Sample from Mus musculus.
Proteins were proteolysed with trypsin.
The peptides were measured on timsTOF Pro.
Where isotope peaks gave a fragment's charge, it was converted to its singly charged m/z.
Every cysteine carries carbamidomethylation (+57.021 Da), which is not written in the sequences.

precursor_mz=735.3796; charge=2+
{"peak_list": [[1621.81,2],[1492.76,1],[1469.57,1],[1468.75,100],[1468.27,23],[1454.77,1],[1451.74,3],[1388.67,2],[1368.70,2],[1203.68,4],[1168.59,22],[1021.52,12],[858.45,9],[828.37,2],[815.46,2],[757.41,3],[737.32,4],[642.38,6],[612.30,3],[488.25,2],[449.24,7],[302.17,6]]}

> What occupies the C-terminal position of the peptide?
K, lysine.

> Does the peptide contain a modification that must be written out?
Yes. Present: lactylation on K2.

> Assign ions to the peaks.
302.17,b2
449.24,b3
612.30,b4
642.38,y6
757.41,y7
828.37,b6
858.45,y8
1021.52,y9
1168.59,y10
1368.70,y11

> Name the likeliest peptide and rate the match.
1) TK[+72.0211]FYTDPVEAVK, probability 90%

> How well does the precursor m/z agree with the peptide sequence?
Using the theoretical m/z of 735.3798, one obtains an error of -0.2 ppm.